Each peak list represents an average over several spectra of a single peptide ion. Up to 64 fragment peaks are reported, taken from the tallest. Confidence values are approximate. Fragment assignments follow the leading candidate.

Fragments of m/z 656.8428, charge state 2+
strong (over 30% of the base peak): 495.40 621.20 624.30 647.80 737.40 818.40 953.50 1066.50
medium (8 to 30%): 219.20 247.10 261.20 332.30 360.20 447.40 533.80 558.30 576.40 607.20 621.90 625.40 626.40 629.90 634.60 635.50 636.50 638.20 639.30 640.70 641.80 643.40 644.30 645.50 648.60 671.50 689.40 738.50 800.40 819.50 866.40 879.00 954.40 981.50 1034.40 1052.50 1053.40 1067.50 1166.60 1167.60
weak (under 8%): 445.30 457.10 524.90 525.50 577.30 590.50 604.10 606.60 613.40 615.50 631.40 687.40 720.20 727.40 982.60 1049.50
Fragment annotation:
- 261.20: y2
- 495.40: y4
- 624.30: y5
- 737.40: y6
- 866.40: y7
- 953.50: y8
- 1066.50: y9
- 533.80: y9^2
- 247.10: b2
- 360.20: b3
- 447.40: b4
- 576.40: b5
- 689.40: b6
- 818.40: b7
- 981.50: b8
- 1052.50: b9
- 1166.60: b10
- 1049.50: y9-NH3
- 524.90: y9-H2O^2
- 558.30: b5-H2O
- 800.40: b7-H2O
- 219.20: a2
- 332.30: a3 or y3
- 647.80: p-H2O^2
- 577.30: b5+i
- 625.40: y5+i
- 738.50: y6+i
- 819.50: b7+i
- 954.40: y8+i
- 982.60: b8+i
- 1053.40: b9+i
- 1067.50: y9+i
Match: VFLSEIEYANK (high)
Mods: none
Formula: C61H93N13O19
Monoisotopic mass: 1311.6711 Da
Explained intensity: 69%
Bonds covered: 9 of 10
From protein: Uncharacterized protein C22F3.15 (SPAC22F3.15, C6Y4B8)
Protein positions: 54-64
Order taken from the database: V1-F2

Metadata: Derived from Schizosaccharomyces pombe. Fragmentation used: CID. Fragments were measured at unit resolution, so match them within 0.5 m/z.